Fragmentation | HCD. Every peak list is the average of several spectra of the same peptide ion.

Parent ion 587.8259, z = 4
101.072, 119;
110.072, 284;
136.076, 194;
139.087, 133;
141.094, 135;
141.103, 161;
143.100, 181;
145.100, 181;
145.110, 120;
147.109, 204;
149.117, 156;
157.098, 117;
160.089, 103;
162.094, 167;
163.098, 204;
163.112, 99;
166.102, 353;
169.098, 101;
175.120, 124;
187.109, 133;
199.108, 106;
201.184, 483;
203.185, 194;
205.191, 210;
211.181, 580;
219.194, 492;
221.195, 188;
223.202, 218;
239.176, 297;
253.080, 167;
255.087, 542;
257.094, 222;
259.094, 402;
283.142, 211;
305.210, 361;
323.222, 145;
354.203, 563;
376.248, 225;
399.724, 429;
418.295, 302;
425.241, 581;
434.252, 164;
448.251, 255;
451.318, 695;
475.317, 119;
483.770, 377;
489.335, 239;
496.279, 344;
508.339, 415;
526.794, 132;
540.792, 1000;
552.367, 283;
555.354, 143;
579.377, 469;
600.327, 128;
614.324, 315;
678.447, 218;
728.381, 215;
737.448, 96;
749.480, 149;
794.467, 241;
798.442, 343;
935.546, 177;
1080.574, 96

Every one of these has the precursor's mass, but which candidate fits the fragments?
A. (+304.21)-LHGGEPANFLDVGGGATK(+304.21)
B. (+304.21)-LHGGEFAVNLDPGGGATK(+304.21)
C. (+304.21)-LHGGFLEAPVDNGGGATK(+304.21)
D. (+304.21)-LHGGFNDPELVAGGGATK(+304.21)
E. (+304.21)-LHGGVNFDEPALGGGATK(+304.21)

Choice A, (+304.21)-LHGGEPANFLDVGGGATK(+304.21). Matched b and y ions by option: 14 for A, 8 for B, 6 for C, 6 for D and 6 for E.

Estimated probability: 99%
Peak annotations: Imm-H 110.072, internal PAN 283.142, intact tag 305.210, b5++ 399.724, b1 418.295, b6++ 448.251, y1 451.318, b7++ 483.770, b8++ 540.792, y2 552.367, b2 555.354, b9++ 614.324, b11++ 728.381, y5 737.448, y6 794.467, b5 798.442, b8 1080.574